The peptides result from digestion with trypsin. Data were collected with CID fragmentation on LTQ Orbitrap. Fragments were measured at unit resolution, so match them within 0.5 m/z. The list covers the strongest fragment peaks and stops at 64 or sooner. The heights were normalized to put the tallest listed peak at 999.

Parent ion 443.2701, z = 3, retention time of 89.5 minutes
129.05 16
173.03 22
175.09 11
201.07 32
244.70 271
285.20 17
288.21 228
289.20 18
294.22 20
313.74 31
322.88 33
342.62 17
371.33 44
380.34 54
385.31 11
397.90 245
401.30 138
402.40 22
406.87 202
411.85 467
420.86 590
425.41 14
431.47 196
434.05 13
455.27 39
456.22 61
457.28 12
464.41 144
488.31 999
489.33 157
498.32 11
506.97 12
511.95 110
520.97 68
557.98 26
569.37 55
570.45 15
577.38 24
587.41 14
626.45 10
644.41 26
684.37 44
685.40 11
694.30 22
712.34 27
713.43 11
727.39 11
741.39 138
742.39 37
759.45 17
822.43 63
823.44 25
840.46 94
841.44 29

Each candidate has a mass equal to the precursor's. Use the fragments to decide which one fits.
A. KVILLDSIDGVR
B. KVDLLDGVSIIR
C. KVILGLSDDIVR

B, namely KVDLLDGVSIIR. Matched b and y ion counts: 3 for A, 24 for B and 2 for C.

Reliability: 0.99
Marked peaks:
ion	m/z
y3++	201.07
y4++	244.70
y2	288.21
y5++	294.22
y6-H2O++	313.74
y6++	322.88
y7++	380.34
y3	401.30
y3 isotope	402.40
b8-H2O++	411.85
b8++	420.86
b9-H2O++	455.27
b4	456.22
b4 isotope	457.28
b9++	464.41
y4	488.31
y4 isotope	489.33
b10-H2O++	511.95
b10++	520.97
b11++	577.38
y6	644.41
b6	684.37
b6 isotope	685.40
b7	741.39
y7	759.45
b8-H2O	822.43
b8	840.46
b8 isotope	841.44